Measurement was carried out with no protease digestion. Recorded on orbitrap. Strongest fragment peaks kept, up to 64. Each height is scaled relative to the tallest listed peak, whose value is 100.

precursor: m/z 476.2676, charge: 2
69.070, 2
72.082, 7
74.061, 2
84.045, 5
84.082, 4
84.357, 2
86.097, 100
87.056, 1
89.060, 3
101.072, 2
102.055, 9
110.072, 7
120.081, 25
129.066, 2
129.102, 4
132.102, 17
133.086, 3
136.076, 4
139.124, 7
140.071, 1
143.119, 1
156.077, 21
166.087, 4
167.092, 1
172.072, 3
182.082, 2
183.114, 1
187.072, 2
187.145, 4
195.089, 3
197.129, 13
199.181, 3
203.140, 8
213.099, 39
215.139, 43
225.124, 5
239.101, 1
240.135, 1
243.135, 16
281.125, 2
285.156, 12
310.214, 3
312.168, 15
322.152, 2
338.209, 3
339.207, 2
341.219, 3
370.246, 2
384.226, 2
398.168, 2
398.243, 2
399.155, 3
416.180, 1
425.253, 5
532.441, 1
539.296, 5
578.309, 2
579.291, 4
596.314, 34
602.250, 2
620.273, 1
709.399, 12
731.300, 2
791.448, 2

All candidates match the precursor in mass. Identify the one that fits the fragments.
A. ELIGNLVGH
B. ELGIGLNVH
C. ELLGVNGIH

ELIGNLVGH, candidate A. How many b and y ions match? 8 for A, 4 for B and 5 for C.

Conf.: 0.99
Peak assignments: 72.082 -> V immonium; 84.045 -> E-H2O immonium; 86.097 -> L/I immonium; 87.056 -> N immonium; 102.055 -> a1; 110.072 -> H immonium; 156.077 -> y1; 172.072 -> int(GN); 195.089 -> y2-H2O; 213.099 -> y2; 215.139 -> a2; 225.124 -> b2-H2O; 243.135 -> b2; 285.156 -> int(IGN); 312.168 -> y3; 338.209 -> b3-H2O; 384.226 -> int(GNLV); 398.243 -> int(LIGN); 425.253 -> y4; 539.296 -> y5; 579.291 -> y6-NH3; 596.314 -> y6; 709.399 -> y7